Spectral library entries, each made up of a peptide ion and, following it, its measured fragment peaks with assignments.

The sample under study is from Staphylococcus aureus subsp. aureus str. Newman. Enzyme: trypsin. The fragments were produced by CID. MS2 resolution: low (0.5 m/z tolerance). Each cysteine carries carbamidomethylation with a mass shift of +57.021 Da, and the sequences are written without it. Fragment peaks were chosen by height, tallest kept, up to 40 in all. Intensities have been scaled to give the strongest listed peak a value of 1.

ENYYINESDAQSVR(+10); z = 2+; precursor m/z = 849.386
<peaks>
371.1;0.092 <y3>
389.2;0.172 <b3-H2O>
407.2;0.057 <b3>
499.4;0.073 <y4>
524.3;0.094
552.2;0.219 <b4-H2O>
570.4;0.219 <b4 or y5>
637.3;0.062
645.5;0.041
655.5;0.046 <a5>
665.4;0.131 <b5-H2O>
666.4;0.044
683.3;0.129 <b5>
685.5;0.103 <y6>
719.1;0.041 <y12-H2O++>
727.8;0.112 <y12++>
728.6;0.044
771.5;0.042
772.5;0.486 <y7>
780.7;0.050 <b6-NH3>
785.0;0.042 <y13++>
797.5;0.061 <b6>
822.8;0.049
831.6;0.375
840.1;0.083
883.6;0.042 <y8-H2O>
901.5;0.221 <y8>
908.5;0.118 <b7-H2O>
909.5;0.062
926.6;0.058 <b7>
997.6;0.074 <y9-H2O>
998.6;0.074
1014.5;0.056
1015.6;1.000 <y9>
1111.6;0.104 <b9-NH3 or y10-NH3>
1128.7;0.572 <y10>
1291.7;0.271 <y11>
1310.6;0.041 <b11-NH3>
1327.7;0.083 <b11>
1454.8;0.053 <y12>
</peaks>
Confidence in the match: very high

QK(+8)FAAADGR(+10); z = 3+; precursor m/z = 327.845
<peaks>
137.1;0.159
155.1;0.056
194.1;0.047
212.2;0.294
214.6;0.123 <y4++>
242.2;0.150 <y2 or b4++>
250.2;0.049 <y5++>
254.5;0.136
263.7;0.051
268.8;0.088 <b5-H2O++>
277.6;0.101 <b5++>
290.1;0.079
291.1;0.056
293.9;0.081
299.3;0.102
304.4;0.109 <b6-H2O++>
309.3;0.154
310.3;0.120
312.5;0.055
313.3;0.146 <b6++>
315.7;0.059
316.4;0.199
318.3;1.000
319.3;0.053
321.8;0.661 <precursor-H2O+++>
357.2;0.310 <y3>
361.8;0.125 <b7-H2O++>
365.6;0.052
370.5;0.066
371.3;0.161
377.3;0.065
385.3;0.075
428.3;0.253 <y4>
433.7;0.067
440.4;0.079
466.3;0.074
482.8;0.613
499.4;0.069 <y5>
517.4;0.152
537.3;0.114
</peaks>
Confidence in the match: high

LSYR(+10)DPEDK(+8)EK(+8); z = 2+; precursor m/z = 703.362
<peaks>
282.2;0.075
346.2;0.069 <b3-H2O>
393.2;0.082
420.3;0.130 <y3>
461.2;0.146
486.3;0.061
504.3;0.090
530.3;0.066 <b4>
535.3;0.065 <y4>
548.3;0.079
557.3;0.190
561.8;0.057
574.4;0.077
575.3;0.156
589.5;0.070
607.4;0.095
617.3;0.203 <a5 or b10-H2O++>
626.3;0.483 <b10++>
635.3;0.185
644.4;0.085
645.4;0.880 <b5>
646.6;0.066
659.4;0.063
668.4;0.089
675.5;0.056
685.2;0.607
686.2;0.877
687.0;0.067
694.2;1.000 <precursor-H2O++>
694.9;0.081
743.5;0.106 <y6-H2O>
760.5;0.111
761.5;0.594 <y6>
871.6;0.178 <b7>
985.9;0.065
986.6;0.500 <b8>
987.6;0.056 <b8 M+1>
1006.7;0.066
1122.7;0.142 <b9>
1251.7;0.069 <b10>
</peaks>
Confidence in the match: very high